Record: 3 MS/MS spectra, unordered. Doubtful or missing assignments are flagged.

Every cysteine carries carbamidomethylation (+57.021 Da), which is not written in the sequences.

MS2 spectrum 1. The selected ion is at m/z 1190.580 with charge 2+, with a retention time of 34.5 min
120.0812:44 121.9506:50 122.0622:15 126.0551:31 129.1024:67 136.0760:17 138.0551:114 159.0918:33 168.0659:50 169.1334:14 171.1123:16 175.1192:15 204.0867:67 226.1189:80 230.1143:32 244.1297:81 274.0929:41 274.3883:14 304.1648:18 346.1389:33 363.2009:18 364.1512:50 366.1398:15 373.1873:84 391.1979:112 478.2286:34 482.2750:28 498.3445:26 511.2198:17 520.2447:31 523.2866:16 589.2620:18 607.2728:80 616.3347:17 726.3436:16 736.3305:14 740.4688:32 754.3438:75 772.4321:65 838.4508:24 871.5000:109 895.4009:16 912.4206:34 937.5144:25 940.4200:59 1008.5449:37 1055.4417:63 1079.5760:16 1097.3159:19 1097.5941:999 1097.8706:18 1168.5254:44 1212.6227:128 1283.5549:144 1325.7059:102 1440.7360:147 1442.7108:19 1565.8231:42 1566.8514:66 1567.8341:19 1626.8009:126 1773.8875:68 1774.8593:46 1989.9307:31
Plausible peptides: {"DKFSEFWDLDPEVRPTSAVAA": 0.99}
Modified residues: none
Calculated mass: 2379.1383 Da
Bonds covered: 12 of 20
Protein: Apolipoprotein C-III (APOC3, P02656)
Peak identities:
y7	616.3347
y8	772.4321
y9	871.5000
y11	1097.5941
y12	1212.6227
y13	1325.7059
y14	1440.7360
y15	1626.8009
y16	1773.8875
b2	244.1297
b3	391.1979
b4	478.2286
b5	607.2728
b6	754.3438
b7	940.4200
b8	1055.4417
b9	1168.5254
b10	1283.5549
y11-H2O	1079.5760
b2-H2O	226.1189
b3-H2O	373.1873
b5-H2O	589.2620
b6-H2O	736.3305
a3	363.2009
a6	726.3436
a7	912.4206
internal-AV	171.1123
internal-FSE-H2O	346.1389
internal-FSE	364.1512
internal-PEVR	482.2750
internal-FSEF	511.2198
immonium F	120.0812
immonium W	159.0918

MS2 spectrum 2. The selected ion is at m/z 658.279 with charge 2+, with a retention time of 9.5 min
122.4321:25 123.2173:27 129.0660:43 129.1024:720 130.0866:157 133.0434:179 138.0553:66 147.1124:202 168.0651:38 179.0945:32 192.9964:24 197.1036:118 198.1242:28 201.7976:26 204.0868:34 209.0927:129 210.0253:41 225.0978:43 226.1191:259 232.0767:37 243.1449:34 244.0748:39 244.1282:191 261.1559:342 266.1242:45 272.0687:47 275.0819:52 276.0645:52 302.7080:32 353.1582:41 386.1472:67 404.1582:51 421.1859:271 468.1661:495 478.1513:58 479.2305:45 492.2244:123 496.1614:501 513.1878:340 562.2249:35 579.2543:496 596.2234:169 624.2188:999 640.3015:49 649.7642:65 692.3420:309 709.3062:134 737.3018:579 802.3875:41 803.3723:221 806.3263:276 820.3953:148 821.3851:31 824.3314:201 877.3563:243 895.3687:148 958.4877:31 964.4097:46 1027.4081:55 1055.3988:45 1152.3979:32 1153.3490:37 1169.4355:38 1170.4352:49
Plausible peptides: {"(-17.03)-QCSHQISACNK": 0.99}
Modified residues: cyclisation to pyroglutamate on the N-terminus
Calculated mass: 1314.5445 Da
Bonds covered: 9 of 10
Protein: Coagulation factor XI (F11, P03951)
Peak identities:
y1	147.1124
y2	261.1559
y3	421.1859
y4	492.2244
y5	579.2543
y6	692.3420
y7	820.3953
y8(2+)	479.2305
b2	272.0687
b4	496.1614
b5	624.2188
b6	737.3018
b7	824.3314
b8	895.3687
b9	1055.3988
b10	1169.4355
y1-H2O	129.1024
y1-NH3	130.0866
y2-H2O	243.1449
y2-NH3	244.1282
y3-NH3	404.1582
y5-NH3	562.2249
y7-H2O	802.3875
y7-NH3	803.3723
b4-H2O	478.1513
b7-H2O	806.3263
b8-H2O	877.3563
a2	244.0748
a4	468.1661
a5	596.2234
a6	709.3062
a9	1027.4081
precursor-NH3(2+)	649.7642
internal-SH-CO	197.1036
internal-SH	225.0978
internal-AC	232.0767
internal-HQ	266.1242
internal-CN	275.0819
internal-SHQ	353.1582
internal-CSHQ	513.1878
immonium C(cam)	133.0434
b10 iso1	1170.4352

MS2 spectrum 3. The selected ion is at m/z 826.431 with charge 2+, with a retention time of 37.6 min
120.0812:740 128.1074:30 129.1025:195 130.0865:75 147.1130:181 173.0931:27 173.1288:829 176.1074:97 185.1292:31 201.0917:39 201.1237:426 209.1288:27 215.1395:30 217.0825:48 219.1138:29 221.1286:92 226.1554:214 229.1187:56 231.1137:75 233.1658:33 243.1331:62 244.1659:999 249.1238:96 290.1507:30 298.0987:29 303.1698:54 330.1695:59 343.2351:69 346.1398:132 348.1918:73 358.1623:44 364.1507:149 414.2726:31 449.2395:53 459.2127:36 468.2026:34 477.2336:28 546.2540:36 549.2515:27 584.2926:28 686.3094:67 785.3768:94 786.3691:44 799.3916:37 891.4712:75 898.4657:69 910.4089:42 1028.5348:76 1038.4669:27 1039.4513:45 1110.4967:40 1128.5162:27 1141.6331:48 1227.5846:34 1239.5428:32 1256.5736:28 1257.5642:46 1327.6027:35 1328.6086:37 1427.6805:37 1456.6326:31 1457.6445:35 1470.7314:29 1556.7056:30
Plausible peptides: no peptide assigned
Seems to contain ions of: SLFTDLEAENDVLHCVAFAVPK [z=3] - y1 147.1130, b2 201.1237, y2 244.1659, y3 343.2351, b3 348.1918, y4 414.2726, b4 449.2395, y8 891.4712, y9 1028.5348

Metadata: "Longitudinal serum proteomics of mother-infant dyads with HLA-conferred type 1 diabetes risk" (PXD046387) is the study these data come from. Sampled organism(s): Homo sapiens. Digested with trypsin. Run on Q Exactive HF, fragmented with HCD.